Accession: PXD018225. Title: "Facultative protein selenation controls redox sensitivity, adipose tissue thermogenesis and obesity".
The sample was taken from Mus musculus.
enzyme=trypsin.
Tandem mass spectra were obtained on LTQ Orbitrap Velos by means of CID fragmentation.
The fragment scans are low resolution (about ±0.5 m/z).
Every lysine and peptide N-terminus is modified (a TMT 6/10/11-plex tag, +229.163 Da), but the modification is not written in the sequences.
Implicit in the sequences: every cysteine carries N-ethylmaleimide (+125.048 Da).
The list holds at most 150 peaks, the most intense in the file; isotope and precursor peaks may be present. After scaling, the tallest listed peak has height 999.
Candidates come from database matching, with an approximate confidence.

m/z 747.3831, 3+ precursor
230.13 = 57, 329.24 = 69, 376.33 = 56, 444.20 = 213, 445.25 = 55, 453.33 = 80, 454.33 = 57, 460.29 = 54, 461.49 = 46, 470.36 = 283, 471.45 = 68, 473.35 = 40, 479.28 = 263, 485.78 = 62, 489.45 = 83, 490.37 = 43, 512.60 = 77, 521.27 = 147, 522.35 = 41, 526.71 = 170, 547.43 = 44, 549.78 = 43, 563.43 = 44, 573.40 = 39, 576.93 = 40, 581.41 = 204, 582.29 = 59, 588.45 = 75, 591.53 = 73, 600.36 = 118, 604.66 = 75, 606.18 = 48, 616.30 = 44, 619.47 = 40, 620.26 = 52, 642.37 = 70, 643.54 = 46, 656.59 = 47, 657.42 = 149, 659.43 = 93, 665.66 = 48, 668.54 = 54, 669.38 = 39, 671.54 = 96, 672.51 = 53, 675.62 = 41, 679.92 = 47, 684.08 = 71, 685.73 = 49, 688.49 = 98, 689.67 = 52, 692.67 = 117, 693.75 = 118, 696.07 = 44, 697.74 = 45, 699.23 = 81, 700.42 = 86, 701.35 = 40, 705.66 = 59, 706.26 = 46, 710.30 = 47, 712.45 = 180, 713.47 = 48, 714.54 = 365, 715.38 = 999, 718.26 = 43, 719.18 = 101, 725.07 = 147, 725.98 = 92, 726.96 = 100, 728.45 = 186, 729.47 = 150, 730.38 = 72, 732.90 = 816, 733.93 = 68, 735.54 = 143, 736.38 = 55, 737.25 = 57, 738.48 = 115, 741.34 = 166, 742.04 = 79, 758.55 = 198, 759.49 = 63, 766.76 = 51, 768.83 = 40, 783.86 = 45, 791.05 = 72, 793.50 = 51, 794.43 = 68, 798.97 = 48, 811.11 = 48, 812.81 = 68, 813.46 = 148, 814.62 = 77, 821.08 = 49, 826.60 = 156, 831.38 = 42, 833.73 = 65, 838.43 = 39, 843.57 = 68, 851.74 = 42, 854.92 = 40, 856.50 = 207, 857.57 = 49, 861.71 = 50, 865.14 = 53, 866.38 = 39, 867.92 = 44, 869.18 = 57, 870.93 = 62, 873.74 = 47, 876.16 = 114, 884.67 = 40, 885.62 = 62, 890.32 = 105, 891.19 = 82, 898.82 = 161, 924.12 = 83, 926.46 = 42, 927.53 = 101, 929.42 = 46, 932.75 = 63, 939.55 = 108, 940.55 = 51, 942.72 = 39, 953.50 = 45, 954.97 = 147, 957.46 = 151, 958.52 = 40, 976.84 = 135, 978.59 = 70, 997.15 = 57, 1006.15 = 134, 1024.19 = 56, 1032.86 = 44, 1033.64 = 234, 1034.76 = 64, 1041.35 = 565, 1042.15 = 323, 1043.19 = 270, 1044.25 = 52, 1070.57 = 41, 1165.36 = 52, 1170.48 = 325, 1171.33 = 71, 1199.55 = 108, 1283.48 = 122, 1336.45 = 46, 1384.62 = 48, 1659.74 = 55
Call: LQEGAQTLECTMHGVLR - 0.90
Mods: only the fixed ones; Monoisotopic mass: 2239.1292 Da; Bonds covered: 14 of 16; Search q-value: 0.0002; Observed mass: 2239.127 Da; Residues the ladder does not order: L1-Q2, E3-G4
Fragment matches: 1041.35 y8, 714.54 b10 2+, 1170.48 y9, 1042.15 y8 13C, 479.28 b7 2+, 1033.64 b16 2+, 444.20 y4, 856.50 b6, 581.41 y5, 728.45 b5, 712.45 y6, 898.82 b13 2+, 957.46 b7, 657.42 b4, 813.46 y7, 521.27 y8 2+, 976.84 b15 2+, 600.36 b3 or b9 2+, 692.67 y11 2+, 939.55 b7-H2O, 1199.55 b9, 927.53 b14 2+, 700.42 a5, 453.33 b2-H2O, 814.62 y7 13C, 1171.33 y9 13C, 642.37 y10 2+, 885.62 y15 2+, 1659.74 b12, 445.25 y4 13C, 857.57 b6 13C, 713.47 y6 13C, 1384.62 y11, 1070.57 b8, 958.52 b7 13C